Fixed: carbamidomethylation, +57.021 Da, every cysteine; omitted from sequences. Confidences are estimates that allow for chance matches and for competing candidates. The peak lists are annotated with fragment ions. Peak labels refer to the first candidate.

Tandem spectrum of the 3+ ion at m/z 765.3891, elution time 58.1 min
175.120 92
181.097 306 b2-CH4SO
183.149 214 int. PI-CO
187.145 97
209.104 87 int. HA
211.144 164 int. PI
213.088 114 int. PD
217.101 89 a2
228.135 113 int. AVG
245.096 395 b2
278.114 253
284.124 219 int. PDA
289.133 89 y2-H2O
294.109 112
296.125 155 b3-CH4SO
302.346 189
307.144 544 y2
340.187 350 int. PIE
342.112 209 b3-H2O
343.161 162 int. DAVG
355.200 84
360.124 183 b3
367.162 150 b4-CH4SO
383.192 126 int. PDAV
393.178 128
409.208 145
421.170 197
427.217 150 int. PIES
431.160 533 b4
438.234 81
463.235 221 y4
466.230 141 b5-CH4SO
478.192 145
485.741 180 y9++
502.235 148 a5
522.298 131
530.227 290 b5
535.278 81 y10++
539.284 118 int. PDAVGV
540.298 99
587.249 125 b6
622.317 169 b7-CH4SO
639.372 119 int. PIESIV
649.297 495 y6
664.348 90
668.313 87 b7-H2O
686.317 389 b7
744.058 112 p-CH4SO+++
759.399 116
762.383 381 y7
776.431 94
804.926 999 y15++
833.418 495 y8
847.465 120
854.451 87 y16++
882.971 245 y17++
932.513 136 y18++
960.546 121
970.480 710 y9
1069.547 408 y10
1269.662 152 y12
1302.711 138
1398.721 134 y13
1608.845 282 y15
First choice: M[+15.9949]PDAVGVPIESIVHAIGEGVCK
Confidence in the match: 99%
Next best: none in contention
Mods: oxidation on M1 | Elemental formula: C99H164N26O32S2 | Precursor mass error: +0.4 ppm | Matched intensity: 82% | Measured neutral mass: 2293.145 Da

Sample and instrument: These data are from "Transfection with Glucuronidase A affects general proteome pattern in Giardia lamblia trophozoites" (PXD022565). Organism of origin: Giardia duodenalis assemblage B. Conditions of this sample: strain: WBC6; material: trophozoites; genotype: wild type (untransfected); medium: modified TYI-S-33. For digestion, trypsin was used. Instrument: Q Exactive HF (fragmentation by HCD).